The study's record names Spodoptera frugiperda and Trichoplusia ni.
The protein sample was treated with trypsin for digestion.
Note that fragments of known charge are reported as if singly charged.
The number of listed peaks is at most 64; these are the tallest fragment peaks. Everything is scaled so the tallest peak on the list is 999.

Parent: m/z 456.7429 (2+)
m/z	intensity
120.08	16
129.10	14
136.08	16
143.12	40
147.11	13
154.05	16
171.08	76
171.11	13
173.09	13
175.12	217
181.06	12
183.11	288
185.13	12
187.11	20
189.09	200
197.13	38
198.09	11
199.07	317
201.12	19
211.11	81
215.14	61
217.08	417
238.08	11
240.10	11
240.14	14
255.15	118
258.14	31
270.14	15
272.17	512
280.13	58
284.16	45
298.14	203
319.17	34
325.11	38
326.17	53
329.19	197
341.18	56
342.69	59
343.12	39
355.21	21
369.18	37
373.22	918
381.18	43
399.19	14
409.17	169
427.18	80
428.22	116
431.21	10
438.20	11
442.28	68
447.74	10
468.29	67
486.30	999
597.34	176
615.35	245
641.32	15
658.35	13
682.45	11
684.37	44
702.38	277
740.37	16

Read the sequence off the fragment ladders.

The precursor, m/z 456.7429 with charge state 2+, has neutral mass 911.471 Da.

Start at 19.018 (water plus a proton) and follow the y series from the C-terminus:
y1 175.12: +156.10 = R
y2 272.17: +97.05 = P
y3 373.22: +101.05 = T
y4 486.30: +113.08 = L/I
y5 615.35: +129.05 = E
y6 702.38: +87.03 = S
Last y ion to whole peptide (MH+): 210.10 = a gap that this step does not resolve

Series: b; read from: N-terminus; start: a proton (1.007):
b(n) 211.11: +210.10 = a gap that this step does not resolve
b(n) 298.14: +87.03 = S
b(n) 427.18: +129.04 = E

These singly charged ions give only part of the sequence: <gap 210.10>SELTPR. L = Leu or Ile.

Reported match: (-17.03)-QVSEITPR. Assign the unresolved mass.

(-17.03)-QV accounts for the 210.10 gap (calc. 210.100).
Calculated mass 911.471 Da; observed 911.471 Da.

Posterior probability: 99%
Assigned peaks: {"175.12": "y1", "183.11": "a2", "189.09": "internal SE-CO", "197.13": "internal IT-H2O", "199.07": "internal SE-H2O", "211.11": "b2", "215.14": "internal IT", "217.08": "internal SE", "255.15": "y2-NH3", "270.14": "a3", "272.17": "y2", "280.13": "b3-H2O", "298.14": "b3", "342.69": "y6-H2O^2+", "355.21": "y3-H2O", "373.22": "y3", "399.19": "a4", "409.17": "b4-H2O", "427.18": "b4", "431.21": "internal SEIT", "447.74": "precursor-H2O^2+", "468.29": "y4-H2O", "486.30": "y4", "597.34": "y5-H2O", "615.35": "y5", "684.37": "y6-H2O", "702.38": "y6"}